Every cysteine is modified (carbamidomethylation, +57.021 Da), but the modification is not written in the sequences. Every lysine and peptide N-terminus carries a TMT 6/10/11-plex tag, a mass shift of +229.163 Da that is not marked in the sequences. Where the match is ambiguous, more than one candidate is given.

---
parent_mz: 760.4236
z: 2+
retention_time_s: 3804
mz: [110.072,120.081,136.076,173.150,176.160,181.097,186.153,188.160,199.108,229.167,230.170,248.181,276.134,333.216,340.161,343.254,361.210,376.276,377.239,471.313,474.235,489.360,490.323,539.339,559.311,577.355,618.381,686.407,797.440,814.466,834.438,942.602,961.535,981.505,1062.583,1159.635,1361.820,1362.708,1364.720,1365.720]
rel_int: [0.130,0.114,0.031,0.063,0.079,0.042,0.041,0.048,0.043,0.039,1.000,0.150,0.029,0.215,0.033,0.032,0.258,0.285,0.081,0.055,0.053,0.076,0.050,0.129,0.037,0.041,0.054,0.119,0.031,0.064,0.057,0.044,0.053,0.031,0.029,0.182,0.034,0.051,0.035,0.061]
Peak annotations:
immonium F 120.081
immonium Y 136.076
int(PT-18) 181.097
int(PT) 199.108
intact tag 230.170
int(FQ) 276.134
a1 333.216
b1 361.210
y1 376.276
int(PTFQ) 474.235
y2 539.339
b3 559.311
y3 686.407
y4-17 797.440
y4 814.466
b5 834.438
y5 961.535
b6 981.505
y6 1062.583
y7 1159.635
Likeliest peptide: MPTFQFYK 99%
Modifications: only the fixed ones
Molecular formula: C68[13C]8H112N12[15N]2O16S
Precursor error: +1.0 ppm
Explained intensity: 70%
Bond coverage: 7 of 7
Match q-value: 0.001
Protein match: Thioredoxin (Txn, P10639)
Protein positions: 74-81
Protein's organism: Mus musculus
Termini: one end was not made by the enzyme
Order not fixed by the main ion series: none

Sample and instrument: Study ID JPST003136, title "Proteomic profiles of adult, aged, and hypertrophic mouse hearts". The sample material stems from Mus musculus. The sample: strain: C57BL/6J; material: heart left ventricle. The peptides come from proteins digested with trypsin. Acquired on Q Exactive with HCD.